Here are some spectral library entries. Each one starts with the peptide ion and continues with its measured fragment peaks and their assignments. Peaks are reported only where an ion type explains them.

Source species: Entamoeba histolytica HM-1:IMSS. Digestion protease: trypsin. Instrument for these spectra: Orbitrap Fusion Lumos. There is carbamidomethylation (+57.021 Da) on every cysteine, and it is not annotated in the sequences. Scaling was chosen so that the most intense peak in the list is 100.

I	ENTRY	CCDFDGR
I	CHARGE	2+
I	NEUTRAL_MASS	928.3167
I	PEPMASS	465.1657
112.09/7 = imm. R-NH3
120.08/24 = imm. F
133.04/69 = a1
158.09/8 = y1-NH3
175.12/24 = y1
215.11/8 = y2-NH3
232.14/100 = y2
276.06/8 = internal-CD
293.07/9 = a2
321.07/9 = b2
330.14/8 = y3-NH3
347.17/37 = y3
436.10/11 = b3
456.16/13 = precursor-H2O 2+
494.24/49 = y4
609.26/94 = y5
752.27/11 = y6-NH3
769.29/49 = y6
ID confidence: 99%

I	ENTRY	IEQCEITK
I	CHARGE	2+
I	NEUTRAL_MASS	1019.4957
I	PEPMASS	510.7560
129.10/30 = y1-H2O
130.09/15 = y1-NH3
147.11/29 = y1
215.14/97 = a2
230.15/9 = y2-H2O
243.13/45 = b2
248.16/35 = y2
272.07/16 = internal-CE-H2O
290.08/13 = internal-CE
361.24/21 = y3
380.69/15 = y6-H2O 2+
400.13/13 = internal-EQC-H2O
403.16/11 = internal-CEI
418.14/17 = internal-EQC
490.29/13 = y4
513.21/8 = b4-H2O
514.20/8 = b4-NH3
650.32/47 = y5
760.36/22 = y6-H2O
761.35/48 = y6-NH3
778.37/64 = y6
889.40/25 = y7-H2O
907.42/100 = y7
ID confidence: 99%

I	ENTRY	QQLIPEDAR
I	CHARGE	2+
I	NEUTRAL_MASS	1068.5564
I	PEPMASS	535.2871
175.12/11 = y1
239.11/16 = b2-H2O
240.10/23 = b2-NH3
246.16/53 = y2
257.12/11 = b2
294.14/10 = y5 2+
352.20/14 = b3-H2O
353.18/26 = b3-NH3
361.18/6 = y3
370.21/8 = b3
465.28/9 = b4-H2O
526.28/23 = precursor-H2O 2+
587.28/100 = y5
700.36/20 = y6
806.40/5 = b7-H2O
813.44/33 = y7
ID confidence: 99%

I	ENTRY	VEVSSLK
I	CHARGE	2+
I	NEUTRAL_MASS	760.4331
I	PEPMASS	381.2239
84.04/22 = imm. E-H2O
84.08/78 = imm. K-NH3
86.10/100 = imm. L/I
102.05/25 = imm. E
129.10/77 = y1-H2O
130.09/38 = y1-NH3
147.11/62 = y1
187.11/9 = internal-VS
201.12/85 = a2
229.12/48 = b2
260.20/21 = y2
347.23/20 = y3
434.26/38 = y4
533.33/86 = y5
644.36/20 = y6-H2O
662.37/68 = y6
ID confidence: 99%